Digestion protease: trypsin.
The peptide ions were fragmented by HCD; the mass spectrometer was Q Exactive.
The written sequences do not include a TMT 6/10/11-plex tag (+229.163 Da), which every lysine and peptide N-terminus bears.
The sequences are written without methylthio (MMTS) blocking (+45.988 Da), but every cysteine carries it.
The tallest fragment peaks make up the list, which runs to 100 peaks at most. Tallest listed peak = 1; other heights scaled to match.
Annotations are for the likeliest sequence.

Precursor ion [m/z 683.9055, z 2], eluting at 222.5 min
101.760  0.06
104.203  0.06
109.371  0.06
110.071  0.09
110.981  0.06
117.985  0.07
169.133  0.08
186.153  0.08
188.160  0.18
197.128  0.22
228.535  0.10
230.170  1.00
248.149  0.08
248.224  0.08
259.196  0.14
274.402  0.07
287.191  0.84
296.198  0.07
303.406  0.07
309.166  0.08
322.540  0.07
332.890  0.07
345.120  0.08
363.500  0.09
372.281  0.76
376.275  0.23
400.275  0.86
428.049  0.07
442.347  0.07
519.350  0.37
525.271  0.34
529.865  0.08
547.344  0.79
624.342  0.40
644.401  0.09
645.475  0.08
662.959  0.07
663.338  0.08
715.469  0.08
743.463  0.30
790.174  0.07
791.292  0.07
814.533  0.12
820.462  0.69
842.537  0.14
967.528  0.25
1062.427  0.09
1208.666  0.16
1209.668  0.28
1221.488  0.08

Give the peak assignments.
{"y1": 376.275, "y2": 525.271, "y3": 624.342, "y5": 820.462, "y6": 967.528, "b1": 287.191, "b2": 400.275, "b3": 547.344, "b4": 644.401, "b5": 743.463, "b6": 842.537, "a1": 259.196, "a2": 372.281, "a3": 519.350, "a5": 715.469, "a6": 814.533, "PV-CO internal": 169.133, "PV internal": 197.128, "PVV internal": 296.198, "whole tag": 230.170}

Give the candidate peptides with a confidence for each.
GIFPVVCK (near certain)

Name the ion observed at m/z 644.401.
m/z 644.401 = b4; the first 4 residues (GIFP), charge 1+.

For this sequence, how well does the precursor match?
Taking 683.9032 as the calculated m/z, the error equals +3.4 ppm.